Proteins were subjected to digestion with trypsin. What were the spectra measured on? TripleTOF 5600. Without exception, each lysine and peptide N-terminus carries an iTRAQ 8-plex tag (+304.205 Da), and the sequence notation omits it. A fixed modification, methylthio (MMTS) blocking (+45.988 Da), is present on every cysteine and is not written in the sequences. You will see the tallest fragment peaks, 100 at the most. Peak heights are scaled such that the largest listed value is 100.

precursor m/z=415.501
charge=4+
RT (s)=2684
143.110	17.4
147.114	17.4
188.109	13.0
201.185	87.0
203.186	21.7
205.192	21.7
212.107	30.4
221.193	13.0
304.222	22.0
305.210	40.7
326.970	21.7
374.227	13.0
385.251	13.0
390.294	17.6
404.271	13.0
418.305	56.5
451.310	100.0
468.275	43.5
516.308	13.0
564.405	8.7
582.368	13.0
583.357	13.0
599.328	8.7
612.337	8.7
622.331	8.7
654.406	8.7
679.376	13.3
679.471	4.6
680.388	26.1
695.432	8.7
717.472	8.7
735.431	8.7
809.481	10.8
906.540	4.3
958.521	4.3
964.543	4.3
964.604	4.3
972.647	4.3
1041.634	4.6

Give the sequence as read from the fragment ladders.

Precursor at m/z 415.501 and 4+, hence neutral mass 1657.975 Da.

Stepping through the y ions from the C-terminus, beginning from water plus a proton (19.018):
y1 451.310: +432.292 = K(+304.21)
y2 582.368: +131.058 = M
y3 695.432: +113.064 = L/I
y4 809.481: +114.049 = N
y5 906.540: +97.059 = P
Spacing between the final y ion and MH+: 752.44 = a stretch that the mass alone does not identify

b series, N-terminal end first, starting from the mass of a proton (1.007):
b1 468.275: +467.268 = Y with the terminal +304.21
b? 964.543: +496.268 = a stretch that the mass alone does not identify
Remainder from the last b ion to MH+ minus water: 676.43 = a stretch that the mass alone does not identify

From b 468.275, y 906.540 and the neutral mass: 285.17 = a stretch that the mass alone does not identify

Combined: Y{285.17}PNLMK. These steps give only the mass of each gap. L is written for L/I.

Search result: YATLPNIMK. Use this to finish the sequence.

ATL weighs 285.169, for the gap of 285.17.
Calculated mass 1657.969 Da; observed 1657.975 Da.

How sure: confident
Explained peaks:
m/z 305.210: tag ion
m/z 451.310: y1
m/z 468.275: b1
m/z 582.368: y2
m/z 695.432: y3
m/z 735.431: b4-H2O
m/z 809.481: y4
m/z 906.540: y5
m/z 964.543: b6